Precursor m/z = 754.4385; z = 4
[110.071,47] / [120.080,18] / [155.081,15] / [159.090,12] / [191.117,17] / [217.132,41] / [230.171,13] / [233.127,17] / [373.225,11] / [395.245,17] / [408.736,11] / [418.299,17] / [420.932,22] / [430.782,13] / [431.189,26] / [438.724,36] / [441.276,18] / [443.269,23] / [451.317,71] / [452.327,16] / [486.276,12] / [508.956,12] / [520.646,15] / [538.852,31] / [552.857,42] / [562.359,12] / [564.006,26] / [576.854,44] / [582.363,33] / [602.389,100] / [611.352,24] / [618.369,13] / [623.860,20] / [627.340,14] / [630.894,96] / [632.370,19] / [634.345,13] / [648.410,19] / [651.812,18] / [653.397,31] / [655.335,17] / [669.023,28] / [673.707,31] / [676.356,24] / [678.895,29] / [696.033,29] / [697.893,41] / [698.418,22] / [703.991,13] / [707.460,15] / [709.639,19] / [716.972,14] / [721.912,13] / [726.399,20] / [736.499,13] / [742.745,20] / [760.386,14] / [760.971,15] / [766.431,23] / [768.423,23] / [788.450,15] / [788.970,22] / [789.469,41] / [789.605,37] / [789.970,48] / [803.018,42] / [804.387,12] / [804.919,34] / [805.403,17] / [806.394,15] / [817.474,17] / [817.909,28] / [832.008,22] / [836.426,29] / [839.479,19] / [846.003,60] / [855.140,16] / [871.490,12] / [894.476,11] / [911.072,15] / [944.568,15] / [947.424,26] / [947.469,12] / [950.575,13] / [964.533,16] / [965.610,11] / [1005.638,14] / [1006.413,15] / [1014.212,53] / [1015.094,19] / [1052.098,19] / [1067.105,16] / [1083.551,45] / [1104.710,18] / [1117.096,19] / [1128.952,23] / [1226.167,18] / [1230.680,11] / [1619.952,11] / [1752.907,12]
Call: (tmtpro)-K(tmtpro)GPNVVGPYGLLQPFADAMK(tmtpro) 0.99
Molecular formula: C121[13C]21H227N27[15N]6O35S | Share of listed intensity explained: 28% | Stretches of unproven order: K1-N4, P8-Y9, L12-P14, F15-A16
What each peak is: 451.317: y1, 582.363: y2, 653.397: y3, 768.423: y4, 1005.638: b4, 1104.710: b5, 552.857: b5++, 602.389: b6++, 630.894: b7++, 760.971: b9++, 789.469: b10++, 846.003: b11++, 1015.094: b14++, 431.189: internal PFAD, 120.080: F immonium, 789.970: b10++ isotope

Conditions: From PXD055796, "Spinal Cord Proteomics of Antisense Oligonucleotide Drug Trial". Organism of origin: Homo sapiens. The sample: run type: fraction series; material: spinal cord tissue; extract: high-pH reversed-phase peptide fraction; fraction: 49. Peptides were produced with trypsin as the protease. Recorded with HCD fragmentation (instrument: Orbitrap Astral).